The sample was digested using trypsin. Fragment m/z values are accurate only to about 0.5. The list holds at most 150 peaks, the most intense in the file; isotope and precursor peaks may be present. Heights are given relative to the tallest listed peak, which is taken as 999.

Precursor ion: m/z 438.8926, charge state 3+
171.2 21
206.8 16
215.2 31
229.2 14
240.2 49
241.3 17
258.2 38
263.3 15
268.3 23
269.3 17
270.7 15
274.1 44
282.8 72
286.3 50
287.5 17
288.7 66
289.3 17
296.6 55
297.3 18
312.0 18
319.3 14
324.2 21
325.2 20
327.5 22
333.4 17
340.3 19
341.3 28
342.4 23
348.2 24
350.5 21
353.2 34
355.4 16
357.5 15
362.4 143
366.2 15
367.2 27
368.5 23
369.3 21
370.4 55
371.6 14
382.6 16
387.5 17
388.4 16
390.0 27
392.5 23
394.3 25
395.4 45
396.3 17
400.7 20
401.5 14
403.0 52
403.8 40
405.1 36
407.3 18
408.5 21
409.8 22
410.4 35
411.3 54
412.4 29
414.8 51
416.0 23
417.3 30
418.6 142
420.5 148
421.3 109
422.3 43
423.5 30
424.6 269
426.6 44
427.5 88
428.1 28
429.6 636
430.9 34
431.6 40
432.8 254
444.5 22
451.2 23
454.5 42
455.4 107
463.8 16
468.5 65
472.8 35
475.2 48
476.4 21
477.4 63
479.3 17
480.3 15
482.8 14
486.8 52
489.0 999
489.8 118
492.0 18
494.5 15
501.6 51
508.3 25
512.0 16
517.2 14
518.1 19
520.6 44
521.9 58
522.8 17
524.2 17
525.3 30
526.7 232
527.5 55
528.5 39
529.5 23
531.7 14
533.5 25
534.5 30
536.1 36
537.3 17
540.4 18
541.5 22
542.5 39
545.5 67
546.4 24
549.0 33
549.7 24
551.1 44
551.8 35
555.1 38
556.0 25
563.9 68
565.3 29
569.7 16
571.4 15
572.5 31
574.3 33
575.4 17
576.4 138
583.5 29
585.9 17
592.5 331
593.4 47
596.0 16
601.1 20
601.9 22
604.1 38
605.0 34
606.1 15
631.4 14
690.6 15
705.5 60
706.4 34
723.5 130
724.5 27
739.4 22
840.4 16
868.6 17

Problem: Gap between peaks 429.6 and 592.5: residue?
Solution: The step is 162.9; tyrosine (Y) has residue mass 163.1 and matches it.

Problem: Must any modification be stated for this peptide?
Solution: None to report.

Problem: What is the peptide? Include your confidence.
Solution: IGGNSYFTITNK
Estimated confidence: 0.99
Other possibilities: none close

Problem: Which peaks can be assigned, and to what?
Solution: 171.2: b2, 362.4: y3, 429.6: b5, 576.4: y5, 592.5: b6, 593.4: b6 M+1, 723.5: y6, 724.5: y6 M+1

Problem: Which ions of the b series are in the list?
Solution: b2, b5 and b6.

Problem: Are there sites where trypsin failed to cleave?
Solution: Zero.

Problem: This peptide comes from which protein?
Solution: Mammalian ependymin-related protein 1 (A0A8W8LRI1), residues 143 to 154 (not unique: other genes encoding it, 5).